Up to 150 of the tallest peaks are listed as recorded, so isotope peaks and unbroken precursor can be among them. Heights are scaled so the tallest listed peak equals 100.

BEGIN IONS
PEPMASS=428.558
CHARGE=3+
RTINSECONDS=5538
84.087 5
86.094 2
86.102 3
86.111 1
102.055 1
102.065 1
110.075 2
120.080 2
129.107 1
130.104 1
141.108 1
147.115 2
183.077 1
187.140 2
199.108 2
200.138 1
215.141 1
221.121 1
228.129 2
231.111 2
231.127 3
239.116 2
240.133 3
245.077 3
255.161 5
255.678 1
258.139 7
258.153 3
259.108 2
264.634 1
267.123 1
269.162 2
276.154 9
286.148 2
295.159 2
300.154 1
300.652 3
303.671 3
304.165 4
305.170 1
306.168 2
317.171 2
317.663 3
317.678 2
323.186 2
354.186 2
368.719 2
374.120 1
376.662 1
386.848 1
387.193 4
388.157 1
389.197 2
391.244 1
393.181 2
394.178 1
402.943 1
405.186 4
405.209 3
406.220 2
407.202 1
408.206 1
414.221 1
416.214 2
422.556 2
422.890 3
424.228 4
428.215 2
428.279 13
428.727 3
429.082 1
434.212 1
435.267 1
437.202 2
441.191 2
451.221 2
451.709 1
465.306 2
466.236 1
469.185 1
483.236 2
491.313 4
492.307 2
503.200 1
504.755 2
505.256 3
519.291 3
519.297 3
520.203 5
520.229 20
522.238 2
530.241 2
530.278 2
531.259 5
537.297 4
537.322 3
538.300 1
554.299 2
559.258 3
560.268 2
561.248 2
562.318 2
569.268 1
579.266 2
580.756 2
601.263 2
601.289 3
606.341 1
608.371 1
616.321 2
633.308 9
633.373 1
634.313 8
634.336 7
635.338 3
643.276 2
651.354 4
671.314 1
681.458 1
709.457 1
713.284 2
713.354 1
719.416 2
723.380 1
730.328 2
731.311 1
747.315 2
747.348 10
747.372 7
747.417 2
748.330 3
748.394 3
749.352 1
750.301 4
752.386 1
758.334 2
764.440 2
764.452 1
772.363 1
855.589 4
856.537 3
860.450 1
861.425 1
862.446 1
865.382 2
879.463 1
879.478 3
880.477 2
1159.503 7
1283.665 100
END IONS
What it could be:
#1 (+57.02)-KHTLNLDEEK [40%]
#2 KH(+57.02)TLNLDEEK [25%]
#3 K(+57.02)HTLNLDEEK [5%]
Localization is not certain.
Neutral mass: 1282.652 Da
Labelled peaks, taking the likeliest candidate:
- imm L/I, 86.09
- imm E, 102.06
- y1, 147.12
- b4++, 269.16
- y2, 276.15
- b5-H2O++, 317.17
- b5-NH3++, 317.66
- b2, 323.19
- internal DEE, 374.12
- y3-H2O, 387.19
- b3-H2O, 406.22
- b3-NH3, 407.20
- p-H2O+++, 422.56
- p-NH3+++, 422.89
- b3, 424.23
- y4-NH3, 503.20
- b8++, 504.76
- b4-H2O, 519.30
- y4, 520.23
- b4, 537.32
- b9++, 569.27
- y5, 633.31
- b5-NH3, 634.34
- b5-NH3 iso1, 635.34
- b5, 651.35
- y6-NH3, 730.33
- y6, 747.35
- b6-NH3, 747.42
- b6, 764.44
- y7, 860.45
- b7-NH3, 862.45
- b7, 879.48
- b7 iso1, 880.48
- p, 1283.67

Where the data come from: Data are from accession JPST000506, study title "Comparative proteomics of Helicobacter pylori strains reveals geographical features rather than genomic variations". Recorded for this sample: organism: Helicobacter pylori. Digestion enzyme: trypsin.